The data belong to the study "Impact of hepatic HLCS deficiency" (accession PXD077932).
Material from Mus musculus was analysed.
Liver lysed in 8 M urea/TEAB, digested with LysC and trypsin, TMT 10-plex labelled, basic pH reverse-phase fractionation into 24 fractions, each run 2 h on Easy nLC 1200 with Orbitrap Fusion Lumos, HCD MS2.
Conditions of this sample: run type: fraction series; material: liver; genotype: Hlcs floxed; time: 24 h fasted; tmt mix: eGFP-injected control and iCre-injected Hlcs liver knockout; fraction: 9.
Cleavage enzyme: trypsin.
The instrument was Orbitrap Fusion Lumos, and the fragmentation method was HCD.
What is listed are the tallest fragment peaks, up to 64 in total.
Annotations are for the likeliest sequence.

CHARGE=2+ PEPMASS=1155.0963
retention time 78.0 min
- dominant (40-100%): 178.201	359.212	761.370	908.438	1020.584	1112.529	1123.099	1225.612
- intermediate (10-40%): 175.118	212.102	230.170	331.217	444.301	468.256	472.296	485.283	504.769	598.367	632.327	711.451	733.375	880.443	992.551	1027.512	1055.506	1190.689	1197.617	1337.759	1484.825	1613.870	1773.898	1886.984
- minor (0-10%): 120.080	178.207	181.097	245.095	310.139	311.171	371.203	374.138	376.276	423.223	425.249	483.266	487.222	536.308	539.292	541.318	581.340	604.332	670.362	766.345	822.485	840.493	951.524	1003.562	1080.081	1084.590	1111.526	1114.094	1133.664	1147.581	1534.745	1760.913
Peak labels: 175.12: y1+ +R | 485.28: y4+ +PNV | 598.37: y5+ +L | 711.45: y6+ +I | 840.49: y7+ +E | 1084.59: y9+ +PM[+15.9949] | 359.21: b1+ +[+229.1629]-E | 472.30: b2+ +L | 632.33: b3+ +C[+57.0215] | 761.37: b4+ +E | 908.44: b5+ +F | 1055.51: b6+ +F | 1112.53: b7+ +G | 1225.61: b8+ +I | 371.20: y3-NH3+ | 468.26: y4-NH3+ | 581.34: y5-NH3+ | 822.49: y7-H2O+ | 1020.58: y9-CH4SO+ | 1133.66: y10-CH4SO+ | 1190.69: y11-CH4SO+ | 1337.76: y12-CH4SO+ | 1484.83: y13-CH4SO+ | 1613.87: y14-CH4SO+ | 1773.90: y15-CH4SO+ | 1886.98: y16-CH4SO+ | 1534.75: b11-CH4SO+ | 1760.91: b13-CH4SO+ | 331.22: a1+ | 444.30: a2+ | 604.33: a3+ | 733.38: a4+ | 880.44: a5+ | 1027.51: a6+ | 1197.62: a8+ | 1123.10: prec-CH4SO++ | 212.10: internal PN | 245.10: internal PM[+15.9949] | 311.17: internal PNV | 374.14: internal PM[+15.9949]E | 487.22: internal IPM[+15.9949]E | 120.08: imm(F) | 230.17: intact tag
Plausible peptides:
#1 [+229.1629]-ELC[+57.0215]EFFGIPM[+15.9949]EILPNVR [very high]
PTMs: a TMT 6/10/11-plex tag on the N-terminus, carbamidomethylation on C3 and oxidation on M10
Calculated monoisotopic mass: 2308.1799 Da
Bonds covered: 13 of 16
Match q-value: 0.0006
Protein match: Glycerol kinase (Gk, Q64516)
Protein's organism: Mus musculus
Precursor neutral mass: 2308.178 Da
Order not fixed by the main ion series: P9-M10, P14-V16